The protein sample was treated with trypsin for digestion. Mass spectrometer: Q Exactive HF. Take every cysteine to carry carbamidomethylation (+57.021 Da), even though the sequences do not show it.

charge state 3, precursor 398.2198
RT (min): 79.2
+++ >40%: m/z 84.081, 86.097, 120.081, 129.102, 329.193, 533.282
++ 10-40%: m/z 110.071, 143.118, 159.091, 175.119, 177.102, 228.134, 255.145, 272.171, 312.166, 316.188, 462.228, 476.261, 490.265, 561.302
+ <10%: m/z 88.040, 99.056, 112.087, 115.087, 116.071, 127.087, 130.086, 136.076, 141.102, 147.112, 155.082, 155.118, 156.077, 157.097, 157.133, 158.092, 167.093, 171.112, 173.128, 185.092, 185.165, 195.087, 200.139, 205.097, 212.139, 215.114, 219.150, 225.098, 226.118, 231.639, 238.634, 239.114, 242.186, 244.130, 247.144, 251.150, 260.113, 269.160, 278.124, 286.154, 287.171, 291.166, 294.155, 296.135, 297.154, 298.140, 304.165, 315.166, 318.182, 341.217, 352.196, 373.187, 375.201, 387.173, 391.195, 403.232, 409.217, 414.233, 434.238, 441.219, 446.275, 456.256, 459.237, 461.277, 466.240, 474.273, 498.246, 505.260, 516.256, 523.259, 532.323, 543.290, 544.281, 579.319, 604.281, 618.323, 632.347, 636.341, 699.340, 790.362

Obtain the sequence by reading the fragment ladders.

The neutral mass calculated from the precursor m/z 398.2198 and charge 3+ is 1191.638 Da.

The y-ion series, read from the C-terminus, with a start of 19.018 (water plus a proton):
y1 175.119: +156.101 = R
y2 272.171: +97.052 = P
y3 329.193: +57.022 = G
y4 476.261: +147.068 = F
y5 533.282: +57.021 = G
y6 632.347: +99.065 = V
Remainder from the last y ion to MH+: 560.30 = a gap that this step does not resolve

Starting from a proton (1.007), the b series reads from the N-terminus:
b2 244.130: +243.123 = a gap consistent with D + K, or R + S
b3 391.195: +147.065 = F
b4 490.265: +99.070 = V
b5 561.302: +71.037 = A

So far the sequence reads [gap 243.123]FVAVGFGPR, with masses in place of the unread parts.

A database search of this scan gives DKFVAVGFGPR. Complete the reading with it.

243.123 = DK (calculated 243.122)
Calculated mass 1191.640 Da; observed 1191.638 Da.

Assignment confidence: confident
Ions assigned:
  84.08 immonium K-NH3
  88.04 a1+
  112.09 immonium R-NH3
  120.08 immonium F
  127.09 internal-GP-CO
  129.10 internal-VG-CO
  143.12 internal-VA-CO
  155.08 internal-GP
  157.10 internal-VG
  158.09 y1-NH3+
  171.11 internal-VA
  175.12 y1+
  177.10 internal-GF-CO
  205.10 internal-GF
  219.15 internal-FV-CO
  226.12 b2-H2O+
  228.13 internal-AVG
  238.63 y4++
  244.13 b2+
  247.14 internal-FV
  255.15 y2-NH3+
  272.17 y2+
  304.17 internal-VGF
  312.17 y3-NH3+
  318.18 internal-FVA
  329.19 y3+
  352.20 y7++
  373.19 b3-H2O+
  375.20 internal-AVGF
  391.20 b3+
  446.28 internal-KFVA
  459.24 y4-NH3+
  476.26 y4+
  490.27 b4+
  516.26 y5-NH3+
  533.28 y5+
  543.29 b5-H2O+
  544.28 b5-NH3+
  561.30 b5+
  632.35 y6+